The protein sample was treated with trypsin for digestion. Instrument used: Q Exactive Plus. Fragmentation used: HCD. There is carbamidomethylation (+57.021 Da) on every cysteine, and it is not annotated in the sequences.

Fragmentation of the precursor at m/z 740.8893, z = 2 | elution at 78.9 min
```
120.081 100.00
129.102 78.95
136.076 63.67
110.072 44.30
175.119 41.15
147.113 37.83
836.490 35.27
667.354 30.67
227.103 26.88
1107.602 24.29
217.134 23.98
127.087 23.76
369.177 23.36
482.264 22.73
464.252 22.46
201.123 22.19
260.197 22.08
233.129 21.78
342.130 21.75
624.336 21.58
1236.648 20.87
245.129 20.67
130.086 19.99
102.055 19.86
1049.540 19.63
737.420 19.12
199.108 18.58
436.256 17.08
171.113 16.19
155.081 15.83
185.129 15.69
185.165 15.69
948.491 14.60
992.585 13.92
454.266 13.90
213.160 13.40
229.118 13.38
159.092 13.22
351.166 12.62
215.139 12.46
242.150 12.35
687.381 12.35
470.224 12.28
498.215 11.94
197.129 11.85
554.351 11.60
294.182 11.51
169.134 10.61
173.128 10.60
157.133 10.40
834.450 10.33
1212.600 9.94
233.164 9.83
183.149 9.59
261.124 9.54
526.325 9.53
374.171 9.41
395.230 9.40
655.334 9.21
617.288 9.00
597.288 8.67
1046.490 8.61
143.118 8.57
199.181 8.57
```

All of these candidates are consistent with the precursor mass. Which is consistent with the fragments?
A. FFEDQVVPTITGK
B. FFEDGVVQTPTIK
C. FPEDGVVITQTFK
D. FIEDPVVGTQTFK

The answer is FPEDGVVITQTFK, option C.

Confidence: 99%
Identified fragments:
imm(F) 120.081
y1-18 129.102
y1 147.113
y7 836.490
y12(2+) 667.354
y10 1107.602
a2 217.134
int PED 342.130
y5 624.336
y11 1236.648
b2 245.129
y1-17 130.086
imm(E) 102.055
y6 737.420
y9 992.585
y2 294.182
b3 374.171
y3 395.230
int PEDGVV 597.288